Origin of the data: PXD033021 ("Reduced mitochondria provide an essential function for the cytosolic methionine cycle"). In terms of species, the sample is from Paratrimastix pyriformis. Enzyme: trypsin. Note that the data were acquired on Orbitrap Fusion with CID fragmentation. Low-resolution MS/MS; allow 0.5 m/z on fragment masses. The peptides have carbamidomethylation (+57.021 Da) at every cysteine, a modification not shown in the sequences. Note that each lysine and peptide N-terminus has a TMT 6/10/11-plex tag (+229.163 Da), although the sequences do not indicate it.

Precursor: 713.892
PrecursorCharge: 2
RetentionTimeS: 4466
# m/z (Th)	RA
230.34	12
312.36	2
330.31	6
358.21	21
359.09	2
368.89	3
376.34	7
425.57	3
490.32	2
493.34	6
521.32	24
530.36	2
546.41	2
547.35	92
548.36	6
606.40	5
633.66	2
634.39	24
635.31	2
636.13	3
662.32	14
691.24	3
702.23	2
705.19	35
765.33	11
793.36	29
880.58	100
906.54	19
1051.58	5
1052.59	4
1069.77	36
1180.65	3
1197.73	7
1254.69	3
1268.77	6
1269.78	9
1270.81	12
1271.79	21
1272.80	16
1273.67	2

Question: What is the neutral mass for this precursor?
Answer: From (m/z − 1.00728) × 2 we get 1425.769 Da.

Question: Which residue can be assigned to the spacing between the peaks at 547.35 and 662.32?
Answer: Gap 114.97: aspartate (D), residue mass 115.03.

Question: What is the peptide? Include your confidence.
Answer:
1. QYIMDGNK [high, 99%]

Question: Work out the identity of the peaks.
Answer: b5+ 880.58 | y3+ 547.35 | y7+ 1069.77 | parent-H2O++ 705.19 | y5+ 793.36 | b2+ 521.32 | b3+ 634.39 | b1+ 358.21 | y6+ 906.54 | y4+ 662.32 | b4+ 765.33 | y1+ 376.34 | a2+ 493.34 | a1+ 330.31 | y3+ iso1 548.36 | a3+ 606.40 | y3-NH3+ 530.36 | b3+ iso1 635.31 | y2+ 490.32 | b1+ iso1 359.09

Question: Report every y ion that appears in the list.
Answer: y1, y2, y3, y4, y5, y6 and y7.

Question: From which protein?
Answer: ERBB-3 BINDING PROTEIN 1 (PAPYR_8289, A0ABQ8UAZ9), residues 271 to 278.

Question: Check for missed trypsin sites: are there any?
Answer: Count: 0.

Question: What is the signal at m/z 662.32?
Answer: The signal at m/z 662.32 is annotated y4+: the last 4 residues (DGNK), charge 1+.